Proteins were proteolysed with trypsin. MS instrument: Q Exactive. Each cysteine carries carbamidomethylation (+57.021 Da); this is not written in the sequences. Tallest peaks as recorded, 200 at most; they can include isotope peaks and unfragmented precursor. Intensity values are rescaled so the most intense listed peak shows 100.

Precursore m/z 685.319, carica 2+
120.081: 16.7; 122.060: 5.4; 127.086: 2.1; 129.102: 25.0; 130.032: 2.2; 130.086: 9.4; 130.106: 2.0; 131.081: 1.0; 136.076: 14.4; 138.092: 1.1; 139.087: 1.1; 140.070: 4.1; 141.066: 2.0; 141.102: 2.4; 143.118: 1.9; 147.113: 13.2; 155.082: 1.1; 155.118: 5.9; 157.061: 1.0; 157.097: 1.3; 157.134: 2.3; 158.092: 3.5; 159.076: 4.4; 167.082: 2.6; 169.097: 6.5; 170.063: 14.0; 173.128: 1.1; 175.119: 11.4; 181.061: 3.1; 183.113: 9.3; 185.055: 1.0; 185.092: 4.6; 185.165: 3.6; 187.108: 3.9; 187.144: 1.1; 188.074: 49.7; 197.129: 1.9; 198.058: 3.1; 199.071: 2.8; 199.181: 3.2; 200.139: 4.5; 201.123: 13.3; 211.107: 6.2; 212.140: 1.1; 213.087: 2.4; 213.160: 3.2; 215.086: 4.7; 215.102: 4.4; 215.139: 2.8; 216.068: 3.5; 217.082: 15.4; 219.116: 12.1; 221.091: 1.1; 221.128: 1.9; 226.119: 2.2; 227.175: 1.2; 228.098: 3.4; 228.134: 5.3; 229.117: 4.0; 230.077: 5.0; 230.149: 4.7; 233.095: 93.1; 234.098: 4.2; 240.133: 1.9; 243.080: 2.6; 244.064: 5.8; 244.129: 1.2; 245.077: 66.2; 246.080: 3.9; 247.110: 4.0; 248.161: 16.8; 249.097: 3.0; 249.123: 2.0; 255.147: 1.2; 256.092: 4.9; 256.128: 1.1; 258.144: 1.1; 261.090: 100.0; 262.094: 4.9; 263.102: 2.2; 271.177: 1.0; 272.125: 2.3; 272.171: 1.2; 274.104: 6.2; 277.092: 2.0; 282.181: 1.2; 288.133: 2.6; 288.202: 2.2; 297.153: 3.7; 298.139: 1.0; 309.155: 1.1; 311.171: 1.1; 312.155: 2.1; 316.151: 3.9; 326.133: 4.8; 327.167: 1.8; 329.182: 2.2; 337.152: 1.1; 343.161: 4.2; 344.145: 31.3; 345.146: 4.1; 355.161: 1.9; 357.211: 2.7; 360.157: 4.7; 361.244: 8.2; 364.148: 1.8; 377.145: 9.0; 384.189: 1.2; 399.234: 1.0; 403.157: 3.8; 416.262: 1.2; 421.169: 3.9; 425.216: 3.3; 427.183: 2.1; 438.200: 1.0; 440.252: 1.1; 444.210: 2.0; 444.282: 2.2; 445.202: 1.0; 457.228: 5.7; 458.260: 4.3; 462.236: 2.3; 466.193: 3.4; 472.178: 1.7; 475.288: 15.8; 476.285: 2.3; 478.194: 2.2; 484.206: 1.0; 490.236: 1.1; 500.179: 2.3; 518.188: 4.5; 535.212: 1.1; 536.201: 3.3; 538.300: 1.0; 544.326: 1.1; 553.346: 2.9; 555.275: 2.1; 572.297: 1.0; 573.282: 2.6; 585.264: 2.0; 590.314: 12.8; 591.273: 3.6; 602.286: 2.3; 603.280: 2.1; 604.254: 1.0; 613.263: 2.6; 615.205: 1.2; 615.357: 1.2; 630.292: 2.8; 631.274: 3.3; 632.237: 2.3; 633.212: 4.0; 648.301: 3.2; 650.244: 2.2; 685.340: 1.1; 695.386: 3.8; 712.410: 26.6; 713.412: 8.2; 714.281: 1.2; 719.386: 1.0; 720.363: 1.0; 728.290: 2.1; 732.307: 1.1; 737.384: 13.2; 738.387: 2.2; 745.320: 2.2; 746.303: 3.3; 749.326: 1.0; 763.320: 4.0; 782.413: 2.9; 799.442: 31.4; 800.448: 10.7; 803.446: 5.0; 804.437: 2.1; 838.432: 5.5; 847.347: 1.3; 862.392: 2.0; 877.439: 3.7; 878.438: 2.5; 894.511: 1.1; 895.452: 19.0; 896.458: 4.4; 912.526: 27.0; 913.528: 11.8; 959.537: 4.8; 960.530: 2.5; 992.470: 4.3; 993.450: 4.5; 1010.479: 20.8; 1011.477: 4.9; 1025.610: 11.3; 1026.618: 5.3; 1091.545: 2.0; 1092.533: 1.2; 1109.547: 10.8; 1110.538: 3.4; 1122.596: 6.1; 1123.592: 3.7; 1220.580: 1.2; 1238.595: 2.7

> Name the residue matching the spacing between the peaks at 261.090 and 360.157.
The gap equals 99.067 and corresponds to valine (V), which has a residue mass of 99.068.

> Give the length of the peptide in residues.
A total of 12 residues.

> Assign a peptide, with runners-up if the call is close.
MEVDGTFDNLTK 99%

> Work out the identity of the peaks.
120.081 F immonium, 129.102 y1-H2O, 130.086 y1-NH3, 130.106 y1-H2O isotope, 147.113 y1, 230.149 y2-H2O, 233.095 a2, 234.098 a2 isotope, 243.080 b2-H2O, 248.161 y2, 256.092 DGT-H2O internal, 261.090 b2, 262.094 b2 isotope, 272.125 VDG internal, 274.104 DGT internal, 311.171 NLT-H2O internal, 326.133 EVD-H2O internal, 329.182 NLT internal, 343.161 DNL internal, 344.145 EVD internal, 345.146 EVD internal isotope, 360.157 b3, 361.244 y3, 364.148 TFD internal, 377.145 FDN internal, 421.169 DGTF internal, 444.210 DNLT internal, 458.260 y4-NH3, 475.288 y4, 478.194 TFDN internal, 555.275 y10^2, 573.282 y5-NH3, 590.314 y5, 720.363 y6-NH3, 737.384 y6, 738.387 y6 isotope, 838.432 y7, 877.439 y8-H2O, 878.438 y8-H2O isotope, 895.452 y8, 896.458 y8 isotope, 992.470 y9-H2O, 993.450 y9-NH3, 1010.479 y9, 1011.477 y9 isotope, 1091.545 y10-H2O, 1109.547 y10, 1220.580 y11-H2O, 1238.595 y11

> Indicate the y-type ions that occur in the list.
y1, y2, y3, y4, y5, y6, y7, y8, y9, y10 and y11.

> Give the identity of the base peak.
The signal at m/z 261.090 corresponds to b2, namely the first 2 residues (ME), charge 1+.